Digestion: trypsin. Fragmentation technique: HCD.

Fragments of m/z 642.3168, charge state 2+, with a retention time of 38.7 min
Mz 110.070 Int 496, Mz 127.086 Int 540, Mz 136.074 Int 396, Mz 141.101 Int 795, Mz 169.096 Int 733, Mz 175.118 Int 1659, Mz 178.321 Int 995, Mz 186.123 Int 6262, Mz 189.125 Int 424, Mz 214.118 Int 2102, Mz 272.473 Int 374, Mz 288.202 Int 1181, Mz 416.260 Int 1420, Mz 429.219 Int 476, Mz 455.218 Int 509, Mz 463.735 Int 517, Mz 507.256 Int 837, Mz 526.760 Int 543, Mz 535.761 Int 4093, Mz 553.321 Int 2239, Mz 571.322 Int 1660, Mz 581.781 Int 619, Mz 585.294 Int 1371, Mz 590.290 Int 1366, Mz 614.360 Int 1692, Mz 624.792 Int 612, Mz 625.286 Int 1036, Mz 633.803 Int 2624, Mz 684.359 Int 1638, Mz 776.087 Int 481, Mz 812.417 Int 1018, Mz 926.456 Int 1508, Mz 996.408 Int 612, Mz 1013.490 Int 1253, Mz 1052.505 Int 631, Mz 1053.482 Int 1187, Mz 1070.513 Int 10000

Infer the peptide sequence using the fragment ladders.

Neutral precursor mass: 1282.619 Da, from m/z 642.3168 at charge 2+.

Reading from the C-terminal end, the y series starts at water plus a proton (19.018):
y1 175.118: +156.100 = R
y2 288.202: +113.084 = L/I
y3 416.260: +128.058 = Q
y4 553.321: +137.061 = H
y5 684.359: +131.038 = M
y6 812.417: +128.058 = Q
y7 926.456: +114.039 = N
y8 1013.490: +87.034 = S
y9 1070.513: +57.023 = G
Going from the last y ion to the whole peptide (MH+): 213.11 = possibly G + R, or N + V

Reading, N- to C-terminus: <gap 213.11>GSNQMHQLR (unresolved stretches are given as masses). L is written for L/I.

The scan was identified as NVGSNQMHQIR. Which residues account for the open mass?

NV weighs 213.111, for the gap of 213.11.
Calculated mass 1282.620 Da; observed 1282.619 Da.

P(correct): 99%
What each peak is: 110.070 -> immonium H | 175.118 -> y1 | 186.123 -> a2 | 214.118 -> b2 | 288.202 -> y2 | 416.260 -> y3 | 455.218 -> y7-NH3 2+ | 463.735 -> y7 2+ | 535.761 -> y9 2+ | 553.321 -> y4 | 585.294 -> y10 2+ | 633.803 -> precursor-NH3 2+ | 684.359 -> y5 | 812.417 -> y6 | 926.456 -> y7 | 1013.490 -> y8 | 1052.505 -> y9-H2O | 1053.482 -> y9-NH3 | 1070.513 -> y9